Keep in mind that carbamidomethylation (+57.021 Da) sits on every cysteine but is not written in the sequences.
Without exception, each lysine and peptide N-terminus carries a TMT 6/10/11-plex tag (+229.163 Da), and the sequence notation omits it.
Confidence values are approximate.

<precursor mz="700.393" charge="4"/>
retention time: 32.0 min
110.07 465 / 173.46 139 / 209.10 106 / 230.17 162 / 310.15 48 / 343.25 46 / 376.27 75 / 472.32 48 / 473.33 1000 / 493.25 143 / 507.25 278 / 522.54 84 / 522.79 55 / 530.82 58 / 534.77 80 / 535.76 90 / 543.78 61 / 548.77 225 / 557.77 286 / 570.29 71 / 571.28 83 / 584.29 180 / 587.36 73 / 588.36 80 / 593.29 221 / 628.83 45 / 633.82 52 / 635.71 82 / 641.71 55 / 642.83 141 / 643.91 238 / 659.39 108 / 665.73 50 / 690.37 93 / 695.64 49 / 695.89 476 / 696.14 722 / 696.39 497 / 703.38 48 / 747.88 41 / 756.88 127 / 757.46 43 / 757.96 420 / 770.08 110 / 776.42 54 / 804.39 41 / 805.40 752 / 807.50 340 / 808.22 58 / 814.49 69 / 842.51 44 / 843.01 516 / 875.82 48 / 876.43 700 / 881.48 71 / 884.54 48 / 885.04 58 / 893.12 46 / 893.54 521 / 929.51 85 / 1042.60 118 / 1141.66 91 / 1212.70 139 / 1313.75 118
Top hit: ISMEDAHTAVLDLLKDDPK
Confidence in the match: confident
Mods: only the fixed ones | Calculated monoisotopic mass: 2797.5504 Da | Matched intensity: 80% | Cleavages seen: 15 of 18 | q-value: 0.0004 | From protein: Protein phosphatase 2C homolog 2 (CTHT_0050940, G0SD91) | Residues whose order the peaks leave open: S2-E4, L11-D12
Annotated peaks:
| m/z | ion |
|---|---|
| 376.27 | y1 |
| 473.33 | y2 |
| 588.36 | y3 |
| 703.38 | y4 |
| 530.82 | y5^2+ |
| 587.36 | y6^2+ |
| 643.91 | y7^2+ |
| 757.96 | y9^2+ |
| 807.50 | y10^2+ |
| 843.01 | y11^2+ |
| 893.54 | y12^2+ |
| 641.71 | y13^3+ |
| 343.25 | b1 |
| 690.37 | b4 |
| 805.40 | b5 |
| 876.43 | b6 |
| 507.25 | b7^2+ |
| 557.77 | b8^2+ |
| 593.29 | b9^2+ |
| 642.83 | b10^2+ |
| 756.88 | b12^2+ |
| 884.54 | y12-18^2+ |
| 548.77 | b8-18^2+ |
| 584.29 | b9-18^2+ |
| 633.82 | b10-18^2+ |
| 747.88 | b12-18^2+ |
| 695.89 | parent-18^4+ |
| 696.14 | parent-17^4+ |
| 209.10 | int AH |
| 310.15 | int AHT |
| 110.07 | immonium H |
| 230.17 | cleaved tag |
| 696.39 | parent-17^4+ 13C |
| 885.04 | y12-18^2+ 13C |

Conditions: Taxon: Thermochaetoides thermophila. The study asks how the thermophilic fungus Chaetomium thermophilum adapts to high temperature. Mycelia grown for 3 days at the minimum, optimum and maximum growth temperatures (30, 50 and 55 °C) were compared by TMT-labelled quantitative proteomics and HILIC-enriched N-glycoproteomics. Sample conditions: strain: CGMCC 3.17990; material: mycelium; medium: CCM medium; time: 3 days growth; temperature: 30, 50 and 55 °C mixed in one TMT set; fraction: 2. Cleaved with trypsin. Run on Q Exactive Plus, fragmented with HCD.